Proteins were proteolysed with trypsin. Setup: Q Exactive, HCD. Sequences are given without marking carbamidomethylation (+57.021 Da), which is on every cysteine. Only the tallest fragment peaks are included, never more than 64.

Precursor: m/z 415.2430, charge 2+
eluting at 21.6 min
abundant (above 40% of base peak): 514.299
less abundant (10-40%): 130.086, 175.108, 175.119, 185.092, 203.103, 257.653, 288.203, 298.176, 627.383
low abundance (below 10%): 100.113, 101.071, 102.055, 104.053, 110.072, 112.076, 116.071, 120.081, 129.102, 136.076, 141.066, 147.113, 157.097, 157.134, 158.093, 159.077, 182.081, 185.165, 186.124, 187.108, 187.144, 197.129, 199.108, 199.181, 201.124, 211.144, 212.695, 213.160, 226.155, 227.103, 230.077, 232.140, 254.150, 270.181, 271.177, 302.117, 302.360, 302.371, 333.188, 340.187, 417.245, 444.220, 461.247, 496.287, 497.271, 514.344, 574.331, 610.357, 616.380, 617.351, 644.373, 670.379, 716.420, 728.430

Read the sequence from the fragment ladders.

The neutral mass of the precursor (m/z 415.2430, 2+) is 828.471 Da.

Here is the y series, read from the C-terminus and starting from water plus a proton (19.018):
y1 175.119: +156.101 = R
y2 288.203: +113.084 = L/I
y3 417.245: +129.042 = E
y4 514.299: +97.054 = P
y5 627.383: +113.084 = L/I
y6 728.430: +101.047 = T
Subtracting the last y ion from MH+: 101.05 = T

Spectrum assigned to TTIPELR (calc. 828.471 Da). These steps cannot tell L from I.

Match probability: 99%
Fragment matches: y(4) 514.299, y(5) 627.383, y(2) 288.203, b(2)-18 185.092, b(2) 203.103, a(2) 175.108, y(4)^2 257.653, y(1) 175.119, b(3)-18 298.176, y(4)-17 497.271, y(6) 728.430, y(3) 417.245, PE internal 227.103, IPE internal 340.187, y(2)-17 271.177, y(1)-17 158.093, imm E 102.055, y(4)-18 496.287, IP internal 211.144, PE-28 internal 199.108, y(5)-17 610.357